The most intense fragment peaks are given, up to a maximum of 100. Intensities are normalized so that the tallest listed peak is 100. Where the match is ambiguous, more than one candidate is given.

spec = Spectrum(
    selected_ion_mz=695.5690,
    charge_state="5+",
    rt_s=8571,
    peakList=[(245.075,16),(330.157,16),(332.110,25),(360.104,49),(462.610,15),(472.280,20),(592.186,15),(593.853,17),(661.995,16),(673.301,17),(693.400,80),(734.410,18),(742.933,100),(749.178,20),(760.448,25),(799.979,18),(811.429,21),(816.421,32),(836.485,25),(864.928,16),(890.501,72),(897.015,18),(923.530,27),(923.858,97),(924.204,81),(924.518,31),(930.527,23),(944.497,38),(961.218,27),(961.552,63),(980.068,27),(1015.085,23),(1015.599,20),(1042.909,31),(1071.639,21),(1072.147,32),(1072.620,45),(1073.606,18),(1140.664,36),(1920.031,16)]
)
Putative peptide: MTDDELVYNIHLAVN[+0.9840]FLVSLLKKNWQNVR
Match confidence: 65%
Alternative assignments: other - 35%
Identified fragments: internal DE (245.075), internal TDD (332.110), internal DDE (360.104), y11^3+ (462.610), b5 (592.186), y11^2+ (693.400), y12^2+ (742.933), y6 (816.421), y21^3+ (836.485), y23^3+ (923.858), y15^2+ (930.527), y7 (944.497), y24^3+ (961.552), y16^2+ (980.068), y17^2+ (1015.599), y26^3+ (1042.909), y8 (1072.620), y19^2+ (1140.664)

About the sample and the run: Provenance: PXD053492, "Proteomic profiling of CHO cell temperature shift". The sample analysed here came from Cricetulus griseus. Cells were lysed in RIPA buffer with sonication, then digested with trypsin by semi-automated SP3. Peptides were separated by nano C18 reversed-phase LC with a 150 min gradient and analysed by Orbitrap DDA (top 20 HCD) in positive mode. Conditions of this sample: strain: CHO-K1 (monoclonal antibody producing); material: cells; medium: SFM-II; treatment: 37 °C (no shift). For digestion, trypsin was used. Instrument and fragmentation method: Orbitrap Eclipse, HCD.